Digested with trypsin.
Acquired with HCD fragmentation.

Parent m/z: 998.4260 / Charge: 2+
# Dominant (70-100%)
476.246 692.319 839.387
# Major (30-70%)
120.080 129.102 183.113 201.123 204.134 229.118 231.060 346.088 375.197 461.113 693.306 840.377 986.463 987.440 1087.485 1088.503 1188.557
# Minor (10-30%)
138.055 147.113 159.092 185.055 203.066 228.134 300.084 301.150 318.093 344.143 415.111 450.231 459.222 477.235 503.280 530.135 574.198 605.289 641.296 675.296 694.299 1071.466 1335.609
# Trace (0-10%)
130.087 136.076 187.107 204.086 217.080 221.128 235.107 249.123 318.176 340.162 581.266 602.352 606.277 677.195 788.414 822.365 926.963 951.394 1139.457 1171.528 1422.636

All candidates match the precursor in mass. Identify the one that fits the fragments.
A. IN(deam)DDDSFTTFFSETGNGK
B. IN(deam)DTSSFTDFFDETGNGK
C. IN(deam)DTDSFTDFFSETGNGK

IN(deam)DDDSFTTFFSETGNGK (A). Matched b and y ions stand at 16 for A, 8 for B and 12 for C.

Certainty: 99%
Fragment assignments: 120.080 -> immonium F, 129.102 -> y1-H2O, 130.087 -> y1-NH3, 147.113 -> y1, 185.055 -> internal DS-H2O, 187.107 -> y2-NH3, 201.123 -> a2, 203.066 -> internal DS, 204.134 -> y2, 217.080 -> internal SE, 221.128 -> internal FT-CO, 229.118 -> b2, 231.060 -> internal N(deam)D, 235.107 -> internal SF, 249.123 -> internal FT, 300.084 -> internal DDS-H2O, 301.150 -> y3-NH3, 318.093 -> internal DDS, 318.176 -> y3, 344.143 -> b3, 346.088 -> internal N(deam)DD, 375.197 -> y4, 459.222 -> y5-NH3, 461.113 -> internal N(deam)DDD, 476.246 -> y5, 574.198 -> b5, 605.289 -> y6, 675.296 -> y7-NH3, 692.319 -> y7, 822.365 -> y8-NH3, 839.387 -> y8, 986.463 -> y9, 1087.485 -> y10, 1139.457 -> b10-H2O, 1171.528 -> y11-NH3, 1188.557 -> y11, 1335.609 -> y12, 1422.636 -> y13